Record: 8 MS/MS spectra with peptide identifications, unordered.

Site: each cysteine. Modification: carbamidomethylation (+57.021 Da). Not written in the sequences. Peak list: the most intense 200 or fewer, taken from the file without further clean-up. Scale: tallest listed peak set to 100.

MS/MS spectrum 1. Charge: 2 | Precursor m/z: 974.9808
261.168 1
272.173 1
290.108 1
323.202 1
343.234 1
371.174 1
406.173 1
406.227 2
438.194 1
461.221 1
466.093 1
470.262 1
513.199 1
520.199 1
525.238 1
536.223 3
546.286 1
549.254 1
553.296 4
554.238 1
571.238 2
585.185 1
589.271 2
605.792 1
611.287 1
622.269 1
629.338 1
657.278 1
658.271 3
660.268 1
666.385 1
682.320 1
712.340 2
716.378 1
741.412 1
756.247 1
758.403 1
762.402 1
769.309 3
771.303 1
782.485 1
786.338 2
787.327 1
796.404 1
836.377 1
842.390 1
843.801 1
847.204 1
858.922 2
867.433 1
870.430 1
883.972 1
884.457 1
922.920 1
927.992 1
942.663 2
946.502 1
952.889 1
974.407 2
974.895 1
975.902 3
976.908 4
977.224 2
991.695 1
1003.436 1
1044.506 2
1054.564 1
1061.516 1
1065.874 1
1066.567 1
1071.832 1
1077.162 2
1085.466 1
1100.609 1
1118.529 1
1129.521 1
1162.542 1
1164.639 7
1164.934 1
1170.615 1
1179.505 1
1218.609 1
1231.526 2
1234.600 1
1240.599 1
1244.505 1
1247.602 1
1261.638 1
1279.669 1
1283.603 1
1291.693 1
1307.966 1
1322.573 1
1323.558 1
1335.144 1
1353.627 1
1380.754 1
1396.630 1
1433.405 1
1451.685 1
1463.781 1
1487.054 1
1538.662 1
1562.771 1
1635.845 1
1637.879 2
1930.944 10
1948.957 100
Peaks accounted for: y4 406.227 | y5 +F 553.296 | y6 +L 666.385 | y10 1066.567 | y12 +QP 1291.693 | y15 +KES 1635.845 | b5 571.238 | b6 +S 658.271 | b7 +Q 786.338 | y16-NH3++ 867.433 | b7-NH3 769.309 | prec 1948.957
Match: (pyro)-QSDKESQPAESLLFATSK, 90%
Molecular formula: C84H133N21O32 | Calculated mass: 1947.9426 Da | Matched intensity: 51% | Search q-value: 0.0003

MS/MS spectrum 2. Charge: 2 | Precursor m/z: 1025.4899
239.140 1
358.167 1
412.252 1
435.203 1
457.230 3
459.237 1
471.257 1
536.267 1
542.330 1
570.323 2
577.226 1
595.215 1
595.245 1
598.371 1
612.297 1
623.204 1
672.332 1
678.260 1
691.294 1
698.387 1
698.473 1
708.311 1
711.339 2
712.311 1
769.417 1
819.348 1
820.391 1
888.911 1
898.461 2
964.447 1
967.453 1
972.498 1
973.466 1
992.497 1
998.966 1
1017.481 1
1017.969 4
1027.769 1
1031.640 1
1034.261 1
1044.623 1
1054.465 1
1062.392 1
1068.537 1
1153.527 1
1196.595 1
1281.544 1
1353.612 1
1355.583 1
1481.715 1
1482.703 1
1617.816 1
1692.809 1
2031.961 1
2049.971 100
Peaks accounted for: y3 +CQK 435.203 | y5 +LC 708.311 | y7 +QQ 964.447 | y10 +ETS 1281.544 | y14 1692.809 | b3 +NKD 358.167 | b4 +V 457.230 | b5 +L 570.323 | b6 +Q 698.387 | b7 +A 769.417 | b8 +E 898.461 | y5-NH3 691.294 | y6-NH3 819.348 | b10-H2O 1068.537 | b11-H2O 1196.595 | a5 542.330 | prec 2049.971
Match: NKDVLQAETSQQLCCQK, 90%
Molecular formula: C82H140N26O31S2 | Calculated mass: 2048.9619 Da | Matched intensity: 77% | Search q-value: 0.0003

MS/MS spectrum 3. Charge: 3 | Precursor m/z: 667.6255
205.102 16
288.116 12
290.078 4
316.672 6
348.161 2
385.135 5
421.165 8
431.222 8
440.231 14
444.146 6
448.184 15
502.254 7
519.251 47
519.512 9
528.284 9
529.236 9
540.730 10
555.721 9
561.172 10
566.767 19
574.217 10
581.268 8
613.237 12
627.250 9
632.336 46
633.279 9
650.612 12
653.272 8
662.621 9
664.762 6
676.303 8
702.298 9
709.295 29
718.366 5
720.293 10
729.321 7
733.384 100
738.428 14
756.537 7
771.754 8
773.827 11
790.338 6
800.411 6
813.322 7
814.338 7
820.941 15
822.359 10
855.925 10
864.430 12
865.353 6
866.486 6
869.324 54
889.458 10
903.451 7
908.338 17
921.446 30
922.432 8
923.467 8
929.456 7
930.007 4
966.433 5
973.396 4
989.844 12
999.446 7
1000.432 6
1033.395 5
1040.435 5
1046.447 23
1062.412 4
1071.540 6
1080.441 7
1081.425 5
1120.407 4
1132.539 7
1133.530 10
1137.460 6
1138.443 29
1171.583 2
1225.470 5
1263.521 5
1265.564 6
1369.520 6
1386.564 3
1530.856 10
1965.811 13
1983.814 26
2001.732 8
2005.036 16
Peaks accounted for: y5 519.251 | y6 +L 632.336 | y6++ 316.672 | y7 +T 733.384 | y8 +M 864.430 | y9 +G 921.446 | y11 +PN 1132.539 | y11++ 566.767 | b6 709.295 | b7 +C 869.324 | b9 +PN 1080.441 | b10 +G 1137.460 | b12 +MT 1369.520 | y13-H2O++ 702.298 | b9-H2O 1062.412 | b10-NH3 1120.407
Match: GSFKCECPNGMTLDATGR, 90%
Molecular formula: C80H129N25O29S3 | Calculated mass: 1999.8550 Da | Matched intensity: 37% | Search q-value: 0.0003

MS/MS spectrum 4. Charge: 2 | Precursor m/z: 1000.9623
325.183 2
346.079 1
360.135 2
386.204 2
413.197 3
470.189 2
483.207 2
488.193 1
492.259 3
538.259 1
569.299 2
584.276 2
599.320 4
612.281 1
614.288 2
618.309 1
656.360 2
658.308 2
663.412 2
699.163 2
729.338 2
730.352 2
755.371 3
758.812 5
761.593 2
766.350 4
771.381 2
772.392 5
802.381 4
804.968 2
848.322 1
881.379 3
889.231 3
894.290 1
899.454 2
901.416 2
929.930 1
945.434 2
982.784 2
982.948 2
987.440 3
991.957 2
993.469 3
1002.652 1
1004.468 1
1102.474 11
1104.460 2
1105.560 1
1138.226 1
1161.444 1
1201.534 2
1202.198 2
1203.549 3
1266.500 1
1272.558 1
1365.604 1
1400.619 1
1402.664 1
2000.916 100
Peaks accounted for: y5 599.320 | y7 +GD 771.381 | y9 +SE 987.440 | y10 +D 1102.474 | y11 +V 1201.534 | y12 +A 1272.558 | y13 +Q 1400.619 | b6 729.338 | b8 +AV 899.454 | b3-H2O 325.183 | prec-H2O++ 991.957 | prec 2000.916
Match: LQTEEQAVDSEGDSSLHR, 90%
Molecular formula: C80H129N25O35 | Calculated mass: 1999.9083 Da | Matched intensity: 57% | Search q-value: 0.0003

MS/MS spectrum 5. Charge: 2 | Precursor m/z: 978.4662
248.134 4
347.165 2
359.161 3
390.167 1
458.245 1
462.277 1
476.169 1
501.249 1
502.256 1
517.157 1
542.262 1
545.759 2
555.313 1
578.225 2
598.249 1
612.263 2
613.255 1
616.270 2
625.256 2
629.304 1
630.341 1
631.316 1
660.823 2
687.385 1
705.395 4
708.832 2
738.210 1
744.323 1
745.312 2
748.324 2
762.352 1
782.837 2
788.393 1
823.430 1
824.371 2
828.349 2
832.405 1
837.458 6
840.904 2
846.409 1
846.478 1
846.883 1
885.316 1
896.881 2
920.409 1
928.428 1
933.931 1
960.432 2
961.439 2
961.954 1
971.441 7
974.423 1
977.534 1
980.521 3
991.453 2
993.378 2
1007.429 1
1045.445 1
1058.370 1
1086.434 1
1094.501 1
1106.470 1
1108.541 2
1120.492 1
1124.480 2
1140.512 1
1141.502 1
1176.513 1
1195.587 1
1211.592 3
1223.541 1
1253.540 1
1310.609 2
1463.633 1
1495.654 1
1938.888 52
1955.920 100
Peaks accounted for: y6 705.395 | y14++ 840.904 | b6 762.352 | b8 +TQ 991.453 | b9 +E 1120.492 | b12 +MPF 1495.654 | b12++ 748.324 | y6-H2O 687.385 | b4-NH3 501.249 | b5-H2O 629.304 | b6-H2O 744.323 | b6-NH3 745.312 | b8-NH3 974.423 | prec 1955.920
Match: QFNKEDTQEMPFNVTK, 90%
Molecular formula: C85H130N22O29S | Calculated mass: 1954.9095 Da | Matched intensity: 44% | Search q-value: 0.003

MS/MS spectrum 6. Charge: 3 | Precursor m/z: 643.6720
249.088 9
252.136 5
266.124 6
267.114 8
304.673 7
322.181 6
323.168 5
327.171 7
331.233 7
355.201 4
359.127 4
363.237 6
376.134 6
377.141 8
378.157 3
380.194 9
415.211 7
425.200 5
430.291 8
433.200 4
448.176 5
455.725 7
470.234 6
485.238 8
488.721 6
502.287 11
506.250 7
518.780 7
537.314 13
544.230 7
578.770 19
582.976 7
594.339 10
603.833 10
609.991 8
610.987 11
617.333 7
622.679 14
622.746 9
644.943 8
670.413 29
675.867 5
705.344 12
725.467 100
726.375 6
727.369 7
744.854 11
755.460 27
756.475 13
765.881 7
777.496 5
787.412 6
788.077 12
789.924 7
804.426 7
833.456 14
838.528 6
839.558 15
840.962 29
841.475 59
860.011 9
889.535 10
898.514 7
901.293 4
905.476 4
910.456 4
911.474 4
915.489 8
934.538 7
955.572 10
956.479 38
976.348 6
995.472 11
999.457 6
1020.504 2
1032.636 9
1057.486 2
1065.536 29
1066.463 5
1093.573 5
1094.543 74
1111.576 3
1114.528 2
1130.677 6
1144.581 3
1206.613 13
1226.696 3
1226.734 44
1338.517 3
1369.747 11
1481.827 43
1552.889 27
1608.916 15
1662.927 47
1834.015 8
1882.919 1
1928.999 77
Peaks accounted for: y3 +LAK 331.233 | y7 755.460 | y9 +TV 955.572 | y13 1481.827 | y15++ +QA 840.962 | y16+++ +M(ox) 609.991 | b2 +TM(ox) 249.088 | b3 +Q 377.141 | y12-H2O++ 675.867 | y15-H2O 1662.927 | y16-H2O++ 905.476 | b10-H2O++ 578.770 | prec 1928.999
Match: TM(ox)QALEFHTVPVEVLAK, 90%
Molecular formula: C87H141N21O26S | Calculated mass: 1928.0077 Da | Matched intensity: 24% | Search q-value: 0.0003

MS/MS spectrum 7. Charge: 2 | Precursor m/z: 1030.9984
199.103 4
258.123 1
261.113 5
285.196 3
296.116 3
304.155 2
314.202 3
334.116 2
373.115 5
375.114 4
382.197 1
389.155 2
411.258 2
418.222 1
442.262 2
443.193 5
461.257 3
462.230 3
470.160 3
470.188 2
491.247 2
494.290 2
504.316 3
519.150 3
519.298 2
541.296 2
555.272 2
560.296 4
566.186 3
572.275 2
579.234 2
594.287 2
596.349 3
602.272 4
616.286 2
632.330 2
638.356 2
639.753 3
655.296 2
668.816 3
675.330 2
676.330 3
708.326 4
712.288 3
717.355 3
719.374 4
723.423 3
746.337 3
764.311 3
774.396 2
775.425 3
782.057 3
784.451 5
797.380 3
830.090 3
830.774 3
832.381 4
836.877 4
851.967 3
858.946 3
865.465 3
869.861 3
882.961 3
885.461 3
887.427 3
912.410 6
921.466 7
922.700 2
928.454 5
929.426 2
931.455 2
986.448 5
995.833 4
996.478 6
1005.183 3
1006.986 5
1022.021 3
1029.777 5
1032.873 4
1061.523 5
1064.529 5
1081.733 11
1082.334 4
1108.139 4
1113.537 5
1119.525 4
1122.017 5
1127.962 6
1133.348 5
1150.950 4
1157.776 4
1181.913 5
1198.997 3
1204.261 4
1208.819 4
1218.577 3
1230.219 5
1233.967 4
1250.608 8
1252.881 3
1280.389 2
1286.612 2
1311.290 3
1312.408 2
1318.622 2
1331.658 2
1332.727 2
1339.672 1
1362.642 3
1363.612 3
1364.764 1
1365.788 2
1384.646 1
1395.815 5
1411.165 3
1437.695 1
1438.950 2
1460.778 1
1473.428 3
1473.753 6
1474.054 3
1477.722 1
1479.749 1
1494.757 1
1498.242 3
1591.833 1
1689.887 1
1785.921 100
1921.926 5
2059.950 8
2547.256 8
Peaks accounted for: y5 560.296 | y6 +D 675.330 | y7 +V 774.396 | y8 +F 921.466 | y11 +TDL 1250.608 | y14 +LEV 1591.833 | y16 +PP 1785.921 | b3 +CDP 373.115 | b4 +P 470.160 | b6 +LE 712.288 | b8 +VT 912.410
Match: CDPPLEVTDLFVDIQDGK, 99%
Molecular formula: C90H141N21O32S | Calculated mass: 2059.9772 Da | Matched intensity: 27% | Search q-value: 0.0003

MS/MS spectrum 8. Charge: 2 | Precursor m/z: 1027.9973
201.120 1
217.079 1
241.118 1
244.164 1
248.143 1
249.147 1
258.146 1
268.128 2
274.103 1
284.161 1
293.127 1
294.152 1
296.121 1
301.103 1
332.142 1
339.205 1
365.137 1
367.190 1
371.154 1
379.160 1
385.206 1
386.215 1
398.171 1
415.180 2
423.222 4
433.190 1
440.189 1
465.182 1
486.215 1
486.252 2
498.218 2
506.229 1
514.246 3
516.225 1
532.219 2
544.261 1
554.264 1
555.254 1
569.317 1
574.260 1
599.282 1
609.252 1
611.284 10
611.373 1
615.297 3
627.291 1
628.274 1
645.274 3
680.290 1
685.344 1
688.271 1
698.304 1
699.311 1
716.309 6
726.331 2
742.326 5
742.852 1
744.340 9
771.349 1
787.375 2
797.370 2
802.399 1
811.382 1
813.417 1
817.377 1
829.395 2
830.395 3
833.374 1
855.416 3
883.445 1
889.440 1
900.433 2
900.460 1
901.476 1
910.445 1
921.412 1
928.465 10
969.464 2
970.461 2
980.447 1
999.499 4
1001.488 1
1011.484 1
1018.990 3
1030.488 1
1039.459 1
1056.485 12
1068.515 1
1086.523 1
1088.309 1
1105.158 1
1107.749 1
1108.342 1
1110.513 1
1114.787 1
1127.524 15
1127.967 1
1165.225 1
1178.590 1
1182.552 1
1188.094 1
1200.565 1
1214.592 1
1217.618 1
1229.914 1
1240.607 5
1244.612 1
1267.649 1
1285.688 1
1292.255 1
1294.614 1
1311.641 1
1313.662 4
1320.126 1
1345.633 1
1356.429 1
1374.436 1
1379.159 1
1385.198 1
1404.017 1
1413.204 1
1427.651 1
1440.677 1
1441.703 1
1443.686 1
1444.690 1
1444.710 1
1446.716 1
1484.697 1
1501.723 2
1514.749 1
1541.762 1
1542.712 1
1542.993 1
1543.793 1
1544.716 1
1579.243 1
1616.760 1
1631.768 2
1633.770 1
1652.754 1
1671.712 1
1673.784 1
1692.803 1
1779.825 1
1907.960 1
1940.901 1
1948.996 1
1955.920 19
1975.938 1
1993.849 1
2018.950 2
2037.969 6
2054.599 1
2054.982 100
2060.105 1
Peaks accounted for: y3 +FEK 423.222 | y4 +M 554.264 | y5 +G 611.284 | y6 +M 742.326 | y7 +L 855.416 | y8 +N 969.464 | y9 +S 1056.485 | y10 +A 1127.524 | y11 +L 1240.607 | y12 +A 1311.641 | y13 +E 1440.677 | y18 1955.920 | b3 +VPS 284.161 | b4 +T 385.206 | b5 +E 514.246 | b6 +T 615.297 | b7 +E 744.340 | b9 +AL 928.465 | b10 +A 999.499 | b11 +S 1086.523 | b12 +N 1200.565 | b13 +L 1313.662 | b14 +M 1444.710 | b15 +G 1501.723 | b17 +MF 1779.825 | y2-H2O 258.146 | y9-NH3 1039.459 | y10-NH3 1110.513 | y10-H2O++ 555.254 | y12-NH3 1294.614 | y15-H2O 1652.754 | y17-NH3++ 921.412 | b7-H2O 726.331 | b8-H2O 797.370 | b9-H2O 910.445 | b11-H2O 1068.515 | b12-H2O 1182.552 | b14-NH3 1427.651 | b15-NH3 1484.697 | a5 486.252 | prec-H2O++ 1018.990 | prec 2054.982 | internal-PSTE 415.180 | internal-GMFE 465.182 | internal-PSTETE 645.274 | y8 isotope 970.461
Match: VPSTETEALASNLMGMFEK, 99%
Molecular formula: C88H143N21O31S2 | Calculated mass: 2053.9700 Da | Matched intensity: 74% | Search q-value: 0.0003

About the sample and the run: Species of origin: Mus musculus. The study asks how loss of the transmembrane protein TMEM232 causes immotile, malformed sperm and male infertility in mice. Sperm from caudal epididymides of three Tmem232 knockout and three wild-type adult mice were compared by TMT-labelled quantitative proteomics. The peptides result from digestion with trypsin. Recorded on timsTOF Pro. The software merged each recognised isotope cluster into one peak at charge 1.